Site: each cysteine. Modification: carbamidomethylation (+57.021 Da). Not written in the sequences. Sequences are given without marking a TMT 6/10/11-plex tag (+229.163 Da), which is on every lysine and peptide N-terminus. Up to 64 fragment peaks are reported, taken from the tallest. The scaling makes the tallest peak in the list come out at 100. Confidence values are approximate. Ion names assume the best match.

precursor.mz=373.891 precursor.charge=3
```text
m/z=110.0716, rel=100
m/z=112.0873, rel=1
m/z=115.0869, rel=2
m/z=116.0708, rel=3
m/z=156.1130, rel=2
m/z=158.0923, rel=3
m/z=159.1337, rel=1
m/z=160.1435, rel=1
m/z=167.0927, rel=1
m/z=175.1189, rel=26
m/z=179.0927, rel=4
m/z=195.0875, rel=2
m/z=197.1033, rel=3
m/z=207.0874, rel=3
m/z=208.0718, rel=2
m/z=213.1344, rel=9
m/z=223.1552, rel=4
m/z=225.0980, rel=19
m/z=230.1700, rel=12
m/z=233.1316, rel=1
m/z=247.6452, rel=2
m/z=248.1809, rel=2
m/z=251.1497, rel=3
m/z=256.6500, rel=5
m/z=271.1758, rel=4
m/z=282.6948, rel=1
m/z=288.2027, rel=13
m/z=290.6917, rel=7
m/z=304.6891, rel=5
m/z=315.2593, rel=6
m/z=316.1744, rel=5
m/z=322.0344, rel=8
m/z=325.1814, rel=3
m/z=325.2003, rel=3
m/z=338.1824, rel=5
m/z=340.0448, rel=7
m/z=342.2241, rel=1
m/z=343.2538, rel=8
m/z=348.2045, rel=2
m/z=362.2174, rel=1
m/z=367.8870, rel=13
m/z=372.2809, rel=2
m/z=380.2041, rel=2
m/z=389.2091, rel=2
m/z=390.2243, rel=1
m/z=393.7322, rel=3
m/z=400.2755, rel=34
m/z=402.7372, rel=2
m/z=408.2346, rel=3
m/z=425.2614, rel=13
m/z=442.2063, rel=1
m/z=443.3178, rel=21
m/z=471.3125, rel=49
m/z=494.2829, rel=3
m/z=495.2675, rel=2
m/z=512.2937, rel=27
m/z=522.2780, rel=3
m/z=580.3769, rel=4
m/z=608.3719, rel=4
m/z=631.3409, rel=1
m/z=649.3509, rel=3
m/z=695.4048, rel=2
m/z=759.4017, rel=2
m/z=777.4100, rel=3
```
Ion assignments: H immonium = 110.0716; b3 = 471.3125; b2 = 400.2755; y4 = 512.2937; y1 = 175.1189; a3 = 443.3178; internal HS = 225.0980; precursor-H2O+++ = 367.8870; y2 = 288.2027; y3 = 425.2614; whole tag = 230.1700; y3++ = 213.1344; b1 = 343.2538; a1 = 315.2593; y4++ = 256.6500; b4++ = 304.6891; y5-H2O++ = 316.1744; internal SHI = 338.1824; internal HI-CO = 223.1552; b4 = 608.3719; a4 = 580.3769; y2-NH3 = 271.1758; y4-H2O = 494.2829; internal HS-CO = 197.1033; internal HS-H2O = 207.0874; y1-NH3 = 158.0923; y5++ = 325.1814; y7 = 777.4100; y3-NH3 = 408.2346; internal HI = 251.1497; y5 = 649.3509; b5 = 695.4048; b5++ = 348.2045; y7-H2O = 759.4017; y7-H2O++ = 380.2041; y7++ = 389.2091; y4-NH3 = 495.2675; y4-H2O++ = 247.6452; a2 = 372.2809; R-NH3 immonium = 112.0873; y5-H2O = 631.3409
Match: IGAHSHIR - confident
PTMs: only the fixed ones; Molecular formula: C46[13C]4H83N16[15N]O12; Cleavages seen: 7 of 7; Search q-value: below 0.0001; Species: Mus musculus; Residues whose order the peaks leave open: none

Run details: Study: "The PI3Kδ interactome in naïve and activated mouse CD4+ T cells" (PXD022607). Origin (species): Mus musculus. Sample details: material: CD4+ T cell blasts; extract: streptavidin affinity purification; mixed: p110δ-AviTag vs control pull-down, unstimulated vs TCR-stimulated. The sample was digested using trypsin. Instrument: Q Exactive Plus, HCD.